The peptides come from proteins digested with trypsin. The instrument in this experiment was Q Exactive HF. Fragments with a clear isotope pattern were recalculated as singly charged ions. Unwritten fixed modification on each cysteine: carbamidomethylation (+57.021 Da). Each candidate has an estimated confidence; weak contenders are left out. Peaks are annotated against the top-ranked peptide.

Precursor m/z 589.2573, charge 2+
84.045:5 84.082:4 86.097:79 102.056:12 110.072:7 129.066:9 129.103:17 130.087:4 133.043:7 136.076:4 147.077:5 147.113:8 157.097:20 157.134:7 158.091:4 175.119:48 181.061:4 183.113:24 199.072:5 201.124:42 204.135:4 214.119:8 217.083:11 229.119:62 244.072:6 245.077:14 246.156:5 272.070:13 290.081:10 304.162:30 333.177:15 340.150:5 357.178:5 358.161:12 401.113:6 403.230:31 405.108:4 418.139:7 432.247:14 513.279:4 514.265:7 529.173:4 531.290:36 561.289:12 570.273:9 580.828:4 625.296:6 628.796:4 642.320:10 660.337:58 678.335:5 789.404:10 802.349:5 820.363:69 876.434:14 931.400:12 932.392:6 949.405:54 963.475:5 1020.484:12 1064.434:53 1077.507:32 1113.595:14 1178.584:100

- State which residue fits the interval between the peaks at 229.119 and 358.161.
  Observed difference: 129.042. Matching residue: glutamate (E). Residue mass: 129.043.

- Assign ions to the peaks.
  86.097 (Imm-L/I); 820.363 (y6); 229.119 (b2); 660.337 (y5); 949.405 (y7); 1064.434 (y8); 175.119 (y1); 201.124 (a2); 531.290 (y4); 403.230 (y3); 304.162 (y2); 245.077 (internal DE); 272.070 (internal EC-H2O); 358.161 (b3); 931.400 (y7-H2O); 102.056 (Imm-E); 217.083 (internal DE-CO); 290.081 (internal EC); 642.320 (y5-H2O); 133.043 (Imm-C(cam)); 418.139 (internal CEQ); 514.265 (y4-NH3); 802.349 (y6-H2O); 84.045 (Imm-E-H2O); 357.178 (internal EQV); 340.150 (b3-H2O); 405.108 (internal DEC); 158.091 (y1-NH3); 513.279 (y4-H2O)

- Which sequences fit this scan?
  LDECEQVER (90%)

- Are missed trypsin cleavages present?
  No missed sites.